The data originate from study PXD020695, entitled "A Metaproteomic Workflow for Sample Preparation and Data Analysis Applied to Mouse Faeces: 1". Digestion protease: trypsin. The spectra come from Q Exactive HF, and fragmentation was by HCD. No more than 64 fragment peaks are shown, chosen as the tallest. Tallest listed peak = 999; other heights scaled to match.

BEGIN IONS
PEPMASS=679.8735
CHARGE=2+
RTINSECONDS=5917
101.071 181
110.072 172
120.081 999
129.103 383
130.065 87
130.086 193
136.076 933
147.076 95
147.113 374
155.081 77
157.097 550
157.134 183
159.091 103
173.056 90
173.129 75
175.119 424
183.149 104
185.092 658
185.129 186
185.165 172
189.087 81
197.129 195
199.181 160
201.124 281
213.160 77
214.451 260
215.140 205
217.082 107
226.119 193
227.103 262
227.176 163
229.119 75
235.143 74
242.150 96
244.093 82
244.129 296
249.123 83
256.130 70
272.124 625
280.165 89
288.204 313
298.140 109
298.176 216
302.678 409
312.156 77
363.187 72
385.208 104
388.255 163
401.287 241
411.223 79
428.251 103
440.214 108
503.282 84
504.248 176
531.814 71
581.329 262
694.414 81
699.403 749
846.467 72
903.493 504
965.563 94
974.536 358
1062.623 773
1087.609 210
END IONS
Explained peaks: 147.113 is y1 +K, 388.255 is y3 +QL, 503.282 is y4 +D, 699.403 is y6 +PV, 846.467 is y7 +F, 903.493 is y8 +G, 974.536 is y9 +A, 1087.609 is y10 +L, 173.056 is b2 +N[Deamidated]G, 272.124 is b3 +V, 385.208 is b4 +L, 129.103 is y1-H2O, 130.086 is y1-NH3, 244.129 is a3, 242.150 is internal LAG, 312.156 is internal PVD, 440.214 is internal PVDQ, 101.071 is immonium Q, 120.081 is immonium F
Rank 1: N[Deamidated]GVLAGFPVDQLK
Estimated probability: 98%
Formula: C62H99N15O19
Share of listed intensity explained: 38%
Backbone bonds with an ion: 9 of 12
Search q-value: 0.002
Observed mass: 1357.732 Da